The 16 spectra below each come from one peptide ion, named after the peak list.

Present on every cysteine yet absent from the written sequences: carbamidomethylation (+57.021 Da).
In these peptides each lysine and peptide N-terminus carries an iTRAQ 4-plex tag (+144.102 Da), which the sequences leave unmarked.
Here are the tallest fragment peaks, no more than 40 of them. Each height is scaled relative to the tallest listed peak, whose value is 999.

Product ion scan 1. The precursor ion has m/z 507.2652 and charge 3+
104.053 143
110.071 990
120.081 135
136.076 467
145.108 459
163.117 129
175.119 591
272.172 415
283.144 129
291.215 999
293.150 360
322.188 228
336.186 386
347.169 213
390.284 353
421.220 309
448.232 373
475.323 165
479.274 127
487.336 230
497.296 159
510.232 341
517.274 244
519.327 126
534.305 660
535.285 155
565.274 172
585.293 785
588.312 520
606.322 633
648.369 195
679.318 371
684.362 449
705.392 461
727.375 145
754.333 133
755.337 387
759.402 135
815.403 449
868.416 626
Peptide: TTTSAVMVHCLR (prob. 99%)
Theoretical neutral mass: 1518.7769 Da; Mass error: -2.0 ppm; Backbone bonds with an ion: 7 of 11; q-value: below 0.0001; Species: Mus musculus; Precursor neutral mass: 1518.774 Da
Fragment matches: 104.053 = imm. M | 110.071 = imm. H | 145.108 = cleaved tag | 175.119 = y1+ | 293.150 = y4++ | 448.232 = y3+ | 517.274 = b4-H2O+ | 535.285 = b4+ | 585.293 = y4+ | 588.312 = b5-H2O+ | 606.322 = b5+ | 684.362 = y5+ | 705.392 = b6+ | 815.403 = y6+

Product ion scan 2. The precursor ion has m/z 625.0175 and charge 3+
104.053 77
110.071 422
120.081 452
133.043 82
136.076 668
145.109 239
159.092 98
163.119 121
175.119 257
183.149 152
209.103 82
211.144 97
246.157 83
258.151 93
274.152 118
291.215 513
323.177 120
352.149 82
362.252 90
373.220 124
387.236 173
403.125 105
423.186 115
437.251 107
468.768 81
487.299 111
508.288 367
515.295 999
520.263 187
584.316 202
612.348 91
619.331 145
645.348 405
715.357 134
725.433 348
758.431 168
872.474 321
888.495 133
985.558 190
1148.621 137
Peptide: ELQPLYLNLHAYVR (prob. 99%)
Theoretical neutral mass: 1872.0380 Da; Mass error: -3.9 ppm; Backbone bonds with an ion: 12 of 13; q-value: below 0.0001; Precursor neutral mass: 1872.031 Da
Fragment matches: 110.071 = imm. H | 136.076 = imm. Y | 145.109 = cleaved tag | 175.119 = y1+ | 183.149 = internal PL-CO | 209.103 = internal HA | 211.144 = internal PL | 246.157 = a1+ | 274.152 = b1+ | 323.177 = y5++ | 387.236 = b2+ | 437.251 = y3+ | 487.299 = a3+ | 508.288 = y4+ | 515.295 = b3+ | 612.348 = b4+ | 645.348 = y5+ | 725.433 = b5+ | 758.431 = y6+ | 872.474 = y7+ | 888.495 = b6+ | 985.558 = y8+ | 1148.621 = y9+

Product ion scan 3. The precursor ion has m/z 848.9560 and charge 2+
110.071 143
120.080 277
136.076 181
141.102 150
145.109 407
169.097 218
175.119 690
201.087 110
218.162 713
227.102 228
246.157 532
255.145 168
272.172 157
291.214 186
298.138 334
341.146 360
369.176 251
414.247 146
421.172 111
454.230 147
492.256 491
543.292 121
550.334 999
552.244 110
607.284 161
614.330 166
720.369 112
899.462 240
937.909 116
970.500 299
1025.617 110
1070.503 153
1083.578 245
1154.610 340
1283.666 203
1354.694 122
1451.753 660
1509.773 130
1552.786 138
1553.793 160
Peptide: TPAEALASFDYIVR (prob. 99%)
Theoretical neutral mass: 1695.8954 Da; Mass error: +1.2 ppm; Backbone bonds with an ion: 9 of 13; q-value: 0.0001; Species: Mus musculus; Precursor neutral mass: 1695.897 Da
Fragment matches: 120.080 = imm. F | 136.076 = imm. Y | 141.102 = internal PA-CO | 145.109 = cleaved tag | 169.097 = internal PA | 175.119 = y1+ | 201.087 = internal AE | 218.162 = a1+ | 246.157 = b1+ | 298.138 = internal PAE | 369.176 = internal PAEA | 414.247 = b3+ | 421.172 = internal ASFD | 543.292 = b4+ | 550.334 = y4+ | 614.330 = b5+ | 899.462 = y7+ | 970.500 = y8+ | 1083.578 = y9+ | 1154.610 = y10+ | 1283.666 = y11+ | 1354.694 = y12+ | 1451.753 = y13+

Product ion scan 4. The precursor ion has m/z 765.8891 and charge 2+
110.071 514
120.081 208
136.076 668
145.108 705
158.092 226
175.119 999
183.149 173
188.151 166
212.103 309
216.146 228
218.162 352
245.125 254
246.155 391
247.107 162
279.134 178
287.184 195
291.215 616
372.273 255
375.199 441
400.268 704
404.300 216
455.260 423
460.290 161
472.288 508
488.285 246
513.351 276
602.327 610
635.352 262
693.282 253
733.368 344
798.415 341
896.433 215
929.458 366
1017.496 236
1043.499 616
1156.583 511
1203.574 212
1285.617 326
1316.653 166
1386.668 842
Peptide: TELNMYYPISR (prob. 99%)
Theoretical neutral mass: 1529.7670 Da; Mass error: -2.2 ppm; Backbone bonds with an ion: 8 of 10; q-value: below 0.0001; Species: Mus musculus; Precursor neutral mass: 1529.764 Da
Fragment matches: 136.076 = imm. Y | 145.108 = cleaved tag | 158.092 = y1-NH3+ | 175.119 = y1+ | 218.162 = a1+ | 245.125 = y2-NH3+ | 246.155 = b1+ | 375.199 = b2+ | 455.260 = y4-NH3+ | 460.290 = a3+ | 472.288 = y4+ | 488.285 = b3+ | 602.327 = b4+ | 635.352 = y5+ | 733.368 = b5+ | 798.415 = y6+ | 896.433 = b6+ | 929.458 = y7+ | 1043.499 = y8+ | 1156.583 = y9+ | 1285.617 = y10+

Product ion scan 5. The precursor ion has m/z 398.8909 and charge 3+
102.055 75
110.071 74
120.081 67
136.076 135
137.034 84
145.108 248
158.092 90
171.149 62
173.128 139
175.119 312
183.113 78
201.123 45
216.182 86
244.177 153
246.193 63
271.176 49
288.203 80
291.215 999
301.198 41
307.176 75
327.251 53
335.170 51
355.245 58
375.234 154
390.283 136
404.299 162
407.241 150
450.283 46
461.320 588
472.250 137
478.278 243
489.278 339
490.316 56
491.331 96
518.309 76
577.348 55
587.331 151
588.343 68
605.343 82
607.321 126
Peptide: VYAEVNSLR (prob. 99%)
Theoretical neutral mass: 1193.6526 Da; Mass error: -1.5 ppm; Backbone bonds with an ion: 8 of 8; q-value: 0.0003; Species: Mus musculus; Precursor neutral mass: 1193.651 Da
Fragment matches: 102.055 = imm. E | 136.076 = imm. Y | 145.108 = cleaved tag | 158.092 = y1-NH3+ | 175.119 = y1+ | 216.182 = a1+ | 244.177 = b1+ | 271.176 = y2-NH3+ | 288.203 = y2+ | 375.234 = y3+ | 407.241 = b2+ | 450.283 = a3+ | 472.250 = y4-NH3+ | 478.278 = b3+ | 489.278 = y4+ | 588.343 = y5+ | 607.321 = b4+

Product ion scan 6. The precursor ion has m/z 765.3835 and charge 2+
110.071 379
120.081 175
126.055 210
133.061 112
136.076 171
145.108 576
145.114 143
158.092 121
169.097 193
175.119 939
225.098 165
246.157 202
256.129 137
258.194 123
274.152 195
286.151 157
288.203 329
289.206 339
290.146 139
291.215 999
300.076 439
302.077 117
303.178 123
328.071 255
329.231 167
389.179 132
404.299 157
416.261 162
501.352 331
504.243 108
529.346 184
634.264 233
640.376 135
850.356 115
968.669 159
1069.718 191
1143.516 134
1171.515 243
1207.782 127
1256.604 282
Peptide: EDSSSAEFLEK (prob. 90%)
Theoretical neutral mass: 1528.7501 Da; Mass error: +1.6 ppm; Backbone bonds with an ion: 4 of 10; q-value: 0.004; Species: Mus musculus; Precursor neutral mass: 1528.752 Da
Fragment matches: 120.081 = imm. F | 145.108 = cleaved tag | 246.157 = a1+ | 274.152 = b1+ | 291.215 = y1+ | 389.179 = b2+ | 850.356 = b7+ | 1256.604 = y10+

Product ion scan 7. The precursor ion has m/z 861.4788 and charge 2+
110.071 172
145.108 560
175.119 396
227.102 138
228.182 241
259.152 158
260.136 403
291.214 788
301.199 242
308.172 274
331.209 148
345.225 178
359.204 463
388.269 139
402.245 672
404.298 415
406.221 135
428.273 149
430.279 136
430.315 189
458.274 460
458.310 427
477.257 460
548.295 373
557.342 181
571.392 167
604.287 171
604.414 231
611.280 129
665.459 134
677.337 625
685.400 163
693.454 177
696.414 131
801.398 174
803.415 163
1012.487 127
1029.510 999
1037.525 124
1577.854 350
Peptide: YLKPEVTQNWR (prob. 90%)
Theoretical neutral mass: 1720.9504 Da; Mass error: -4.3 ppm; Backbone bonds with an ion: 4 of 10; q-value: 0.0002; Species: Mus musculus; Precursor neutral mass: 1720.943 Da
Fragment matches: 145.108 = cleaved tag | 175.119 = y1+ | 308.172 = b1+ | 665.459 = a3+ | 693.454 = b3+ | 803.415 = y6+ | 1012.487 = y8-NH3+ | 1029.510 = y8+

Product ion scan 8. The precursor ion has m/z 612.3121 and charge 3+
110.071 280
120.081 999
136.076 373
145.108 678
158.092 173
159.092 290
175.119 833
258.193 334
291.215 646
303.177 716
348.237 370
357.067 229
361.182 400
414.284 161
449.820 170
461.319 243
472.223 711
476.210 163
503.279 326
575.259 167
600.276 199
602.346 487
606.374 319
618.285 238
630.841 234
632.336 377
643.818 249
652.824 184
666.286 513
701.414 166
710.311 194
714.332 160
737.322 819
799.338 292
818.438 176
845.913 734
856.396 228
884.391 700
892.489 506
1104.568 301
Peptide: WEDRPDFLTVEQR (prob. 99%)
Theoretical neutral mass: 1833.9131 Da; Mass error: +0.7 ppm; Backbone bonds with an ion: 7 of 12; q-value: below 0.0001; Species: Mus musculus; Precursor neutral mass: 1833.914 Da
Fragment matches: 120.081 = imm. F | 145.108 = cleaved tag | 158.092 = y1-NH3+ | 159.092 = imm. W | 175.119 = y1+ | 303.177 = y2+ | 472.223 = b6++ | 575.259 = b3+ | 630.841 = y10++ | 632.336 = y5+ | 643.818 = b9-H2O++ | 652.824 = b9++ | 714.332 = b4-NH3+ | 892.489 = y7+ | 1104.568 = y9+

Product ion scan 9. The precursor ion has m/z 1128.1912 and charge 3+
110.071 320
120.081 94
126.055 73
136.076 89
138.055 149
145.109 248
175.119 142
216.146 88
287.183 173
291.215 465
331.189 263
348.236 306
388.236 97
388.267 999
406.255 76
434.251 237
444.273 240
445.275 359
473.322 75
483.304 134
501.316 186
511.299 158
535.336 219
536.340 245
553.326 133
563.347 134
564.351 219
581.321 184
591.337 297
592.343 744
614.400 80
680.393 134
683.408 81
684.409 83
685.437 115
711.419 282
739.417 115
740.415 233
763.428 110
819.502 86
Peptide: AAFFVTLDEDSHCYNPDDETSLSLYGK (prob. 90%)
Theoretical neutral mass: 3381.5591 Da; Mass error: -2.2 ppm; Backbone bonds with an ion: 9 of 26; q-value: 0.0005; Species: Mus musculus; Precursor neutral mass: 3381.552 Da
Fragment matches: 110.071 = imm. H | 120.081 = imm. F | 136.076 = imm. Y | 145.109 = cleaved tag | 216.146 = b1+ | 287.183 = b2+ | 291.215 = y1+ | 348.236 = y2+ | 406.255 = a3+ | 434.251 = b3+ | 511.299 = y3+ | 553.326 = a4+ | 581.321 = b4+ | 680.393 = b5+ | 711.419 = y5+ | 763.428 = b6-H2O+

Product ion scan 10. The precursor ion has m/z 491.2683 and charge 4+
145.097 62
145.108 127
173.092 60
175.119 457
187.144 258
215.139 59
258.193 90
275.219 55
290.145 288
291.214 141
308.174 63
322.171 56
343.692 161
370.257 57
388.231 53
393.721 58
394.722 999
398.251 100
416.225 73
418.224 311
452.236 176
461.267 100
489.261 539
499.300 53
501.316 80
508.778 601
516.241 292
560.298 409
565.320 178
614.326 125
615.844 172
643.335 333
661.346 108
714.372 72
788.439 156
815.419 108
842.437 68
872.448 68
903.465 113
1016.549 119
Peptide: LCAATATILDKPEDR (prob. 99%)
Theoretical neutral mass: 1961.0495 Da; Mass error: -2.8 ppm; Backbone bonds with an ion: 13 of 14; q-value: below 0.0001; Species: Mus musculus; Precursor neutral mass: 1961.044 Da
Fragment matches: 145.097 = internal AT-CO | 145.108 = cleaved tag | 173.092 = internal AT | 175.119 = y1+ | 187.144 = internal TI-CO | 215.139 = internal TI | 258.193 = b1+ | 290.145 = y2+ | 370.257 = internal KP | 388.231 = internal DK | 394.722 = y5++ | 418.224 = b2+ | 452.236 = y6++ | 461.267 = a3+ | 489.261 = b3+ | 499.300 = internal KPE | 501.316 = internal LDK | 508.778 = y7++ | 516.241 = y4+ | 560.298 = b4+ | 565.320 = y8++ | 614.326 = internal DKPE | 615.844 = y9++ | 643.335 = b5-H2O+ | 661.346 = b5+ | 714.372 = b6-H2O+ | 788.439 = y5+ | 815.419 = b7-H2O+ | 903.465 = y6+ | 1016.549 = y7+

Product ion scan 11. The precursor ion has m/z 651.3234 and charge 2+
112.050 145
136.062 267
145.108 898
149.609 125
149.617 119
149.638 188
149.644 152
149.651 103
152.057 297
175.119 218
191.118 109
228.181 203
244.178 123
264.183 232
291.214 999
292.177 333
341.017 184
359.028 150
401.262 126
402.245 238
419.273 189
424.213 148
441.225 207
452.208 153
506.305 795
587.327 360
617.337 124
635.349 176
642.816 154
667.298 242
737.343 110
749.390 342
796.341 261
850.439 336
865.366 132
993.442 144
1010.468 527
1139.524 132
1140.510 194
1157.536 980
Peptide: FCTNESQK (prob. 99%)
Theoretical neutral mass: 1300.6325 Da; Mass error: -0.2 ppm; Backbone bonds with an ion: 7 of 7; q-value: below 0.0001; Species: Mus musculus; Precursor neutral mass: 1300.632 Da
Fragment matches: 145.108 = cleaved tag | 264.183 = a1+ | 291.214 = y1+ | 292.177 = b1+ | 401.262 = y2-H2O+ | 402.245 = y2-NH3+ | 419.273 = y2+ | 424.213 = a2+ | 452.208 = b2+ | 506.305 = y3+ | 617.337 = y4-H2O+ | 635.349 = y4+ | 642.816 = p-NH3++ | 667.298 = b4+ | 749.390 = y5+ | 796.341 = b5+ | 850.439 = y6+ | 865.366 = b6-H2O+ | 993.442 = y7-NH3+ | 1010.468 = y7+

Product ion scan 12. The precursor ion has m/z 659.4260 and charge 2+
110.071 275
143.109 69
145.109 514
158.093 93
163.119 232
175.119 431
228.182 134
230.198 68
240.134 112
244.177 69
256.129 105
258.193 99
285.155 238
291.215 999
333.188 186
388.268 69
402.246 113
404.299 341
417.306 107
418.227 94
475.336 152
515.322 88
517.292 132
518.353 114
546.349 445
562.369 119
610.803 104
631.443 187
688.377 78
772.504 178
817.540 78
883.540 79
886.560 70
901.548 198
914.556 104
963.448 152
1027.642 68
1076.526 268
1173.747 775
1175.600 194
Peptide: KELPSALK (prob. 98%)
Theoretical neutral mass: 1316.8393 Da; Mass error: -1.4 ppm; Backbone bonds with an ion: 6 of 7; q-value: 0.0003; Species: Mus musculus; Precursor neutral mass: 1316.837 Da
Fragment matches: 145.109 = cleaved tag | 256.129 = internal PSA | 291.215 = y1+ | 404.299 = y2+ | 417.306 = b1+ | 475.336 = y3+ | 518.353 = a2+ | 546.349 = b2+ | 562.369 = y4+ | 631.443 = a3+ | 772.504 = y6+ | 883.540 = y7-H2O+ | 886.560 = a6+ | 901.548 = y7+ | 914.556 = b6+ | 1027.642 = b7+

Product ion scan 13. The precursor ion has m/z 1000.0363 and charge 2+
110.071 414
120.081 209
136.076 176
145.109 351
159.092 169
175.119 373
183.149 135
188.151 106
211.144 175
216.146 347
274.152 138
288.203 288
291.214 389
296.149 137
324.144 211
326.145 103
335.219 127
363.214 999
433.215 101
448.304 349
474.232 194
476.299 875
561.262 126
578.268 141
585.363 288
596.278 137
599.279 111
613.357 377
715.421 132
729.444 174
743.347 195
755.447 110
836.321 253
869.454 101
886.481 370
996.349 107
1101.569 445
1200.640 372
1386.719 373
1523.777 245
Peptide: AFIHWVSQPLVCEIR (prob. 99%)
Theoretical neutral mass: 1998.0631 Da; Mass error: -2.5 ppm; Backbone bonds with an ion: 9 of 14; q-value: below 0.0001; Species: Mus musculus; Precursor neutral mass: 1998.058 Da
Fragment matches: 110.071 = imm. H | 120.081 = imm. F | 145.109 = cleaved tag | 159.092 = imm. W | 175.119 = y1+ | 183.149 = internal PL-CO | 188.151 = a1+ | 211.144 = internal PL | 216.146 = b1+ | 288.203 = y2+ | 296.149 = internal HW-CO | 324.144 = internal HW | 335.219 = a2+ | 363.214 = b2+ | 448.304 = a3+ | 476.299 = b3+ | 585.363 = a4+ | 613.357 = b4+ | 869.454 = y7-NH3+ | 886.481 = y7+ | 1101.569 = y9+ | 1200.640 = y10+ | 1386.719 = y11+ | 1523.777 = y12+

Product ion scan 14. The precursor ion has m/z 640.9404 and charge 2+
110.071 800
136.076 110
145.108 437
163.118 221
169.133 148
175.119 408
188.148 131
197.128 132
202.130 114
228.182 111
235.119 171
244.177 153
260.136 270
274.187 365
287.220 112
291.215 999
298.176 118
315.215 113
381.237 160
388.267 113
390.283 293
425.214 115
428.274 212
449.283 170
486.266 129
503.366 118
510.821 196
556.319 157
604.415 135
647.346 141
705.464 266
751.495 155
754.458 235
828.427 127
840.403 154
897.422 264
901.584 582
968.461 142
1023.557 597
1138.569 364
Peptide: KLPLLHK (prob. 95%)
Theoretical neutral mass: 1279.8705 Da; Mass error: -3.4 ppm; Backbone bonds with an ion: 3 of 6; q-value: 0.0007; Species: Mus musculus; Precursor neutral mass: 1279.866 Da
Fragment matches: 110.071 = imm. H | 145.108 = cleaved tag | 274.187 = y1-NH3+ | 291.215 = y1+ | 428.274 = y2+ | 751.495 = y5+

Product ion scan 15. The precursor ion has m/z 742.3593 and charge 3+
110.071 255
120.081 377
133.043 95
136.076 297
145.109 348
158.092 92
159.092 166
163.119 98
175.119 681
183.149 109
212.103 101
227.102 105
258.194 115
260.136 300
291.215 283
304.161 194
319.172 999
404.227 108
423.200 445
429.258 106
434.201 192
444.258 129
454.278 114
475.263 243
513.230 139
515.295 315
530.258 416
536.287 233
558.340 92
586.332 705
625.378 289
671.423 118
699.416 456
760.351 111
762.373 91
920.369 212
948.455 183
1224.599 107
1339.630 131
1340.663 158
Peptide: LGEAALFSESGVCTEPEER (prob. 90%)
Theoretical neutral mass: 2224.0440 Da; Mass error: +5.4 ppm; Backbone bonds with an ion: 9 of 18; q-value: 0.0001; Precursor neutral mass: 2224.056 Da
Fragment matches: 120.081 = imm. F | 133.043 = imm. C(cam) | 145.109 = cleaved tag | 158.092 = y1-NH3+ | 175.119 = y1+ | 227.102 = internal EP | 258.194 = b1+ | 304.161 = y2+ | 444.258 = b3+ | 513.230 = y4-NH3+ | 515.295 = b4+ | 530.258 = y4+ | 558.340 = a5+ | 586.332 = b5+ | 671.423 = a6+ | 699.416 = b6+ | 760.351 = y6+

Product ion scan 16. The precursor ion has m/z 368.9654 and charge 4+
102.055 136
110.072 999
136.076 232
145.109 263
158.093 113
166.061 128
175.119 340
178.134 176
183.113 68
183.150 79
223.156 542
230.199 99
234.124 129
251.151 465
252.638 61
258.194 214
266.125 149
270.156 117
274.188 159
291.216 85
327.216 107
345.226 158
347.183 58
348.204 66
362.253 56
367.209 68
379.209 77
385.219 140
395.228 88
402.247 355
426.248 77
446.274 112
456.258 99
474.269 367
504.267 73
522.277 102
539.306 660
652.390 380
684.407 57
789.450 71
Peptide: ISEPLHIHQVR (prob. 99%)
Theoretical neutral mass: 1471.8381 Da; Mass error: -3.8 ppm; Backbone bonds with an ion: 9 of 10; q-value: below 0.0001; Species: Mus musculus; Precursor neutral mass: 1471.832 Da
Fragment matches: 102.055 = imm. E | 110.072 = imm. H | 145.109 = cleaved tag | 158.093 = y1-NH3+ | 175.119 = y1+ | 223.156 = internal LH-CO | 230.199 = a1+ | 251.151 = internal LH | 258.194 = b1+ | 266.125 = internal HQ | 270.156 = y4++ | 274.188 = y2+ | 327.216 = b2-H2O+ | 345.226 = b2+ | 348.204 = internal PLH | 379.209 = internal IHQ | 385.219 = y3-NH3+ | 395.228 = y6++ | 402.247 = y3+ | 446.274 = a3+ | 456.258 = b3-H2O+ | 474.269 = b3+ | 522.277 = y4-NH3+ | 539.306 = y4+ | 652.390 = y5+ | 684.407 = b5+ | 789.450 = y6+

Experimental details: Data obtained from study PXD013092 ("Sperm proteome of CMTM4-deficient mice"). Source species: Mus musculus. Experimental condition: material: sperm; itraq mix: Cmtm4 knockout and wild type. The sample was digested using trypsin. The spectra were recorded on Q Exactive.